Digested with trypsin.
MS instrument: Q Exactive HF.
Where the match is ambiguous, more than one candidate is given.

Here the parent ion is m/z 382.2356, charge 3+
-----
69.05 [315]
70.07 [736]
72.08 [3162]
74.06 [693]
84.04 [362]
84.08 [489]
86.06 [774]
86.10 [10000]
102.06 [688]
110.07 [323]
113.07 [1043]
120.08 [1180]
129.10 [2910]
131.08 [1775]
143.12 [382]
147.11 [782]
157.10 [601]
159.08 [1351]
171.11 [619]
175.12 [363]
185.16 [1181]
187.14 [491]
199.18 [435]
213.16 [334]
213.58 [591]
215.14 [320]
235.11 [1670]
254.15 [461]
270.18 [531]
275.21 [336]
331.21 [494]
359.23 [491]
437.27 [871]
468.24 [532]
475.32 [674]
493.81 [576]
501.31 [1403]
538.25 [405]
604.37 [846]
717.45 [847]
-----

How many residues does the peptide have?
Residue count: 11.

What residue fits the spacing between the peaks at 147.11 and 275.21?
The two peaks differ by 128.10; this matches lysine (K), residue mass 128.09.

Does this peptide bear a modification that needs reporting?
None.

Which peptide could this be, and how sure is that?
1) GTLGVLESLKK - very strong, 99%

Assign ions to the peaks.
72.08 is imm. V, 74.06 is y1++, 84.04 is imm. E-H2O, 84.08 is imm. K-NH3, 86.10 is imm. L/I, 102.06 is imm. E, 129.10 is y1-H2O, 131.08 is a2, 143.12 is LG-CO internal, 147.11 is y1, 157.10 is GV internal, 159.08 is b2, 171.11 is LG internal, 185.16 is VL-CO internal, 187.14 is TL-CO internal, 213.16 is VL internal, 215.14 is TL internal, 254.15 is b3-H2O, 270.18 is LGV internal, 275.21 is y2, 359.23 is y6++, 437.27 is y8++, 475.32 is y4, 493.81 is y9++, 604.37 is y5, 717.45 is y6

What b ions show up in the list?
b2.

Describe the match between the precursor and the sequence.
The error is -1.2 ppm relative to the theoretical m/z of 382.2361.

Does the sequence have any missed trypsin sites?
1, on the C-terminal side of K10.

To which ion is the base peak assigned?
For m/z 86.10, the assignment is imm. L/I: the immonium ion of leucine or isoleucine.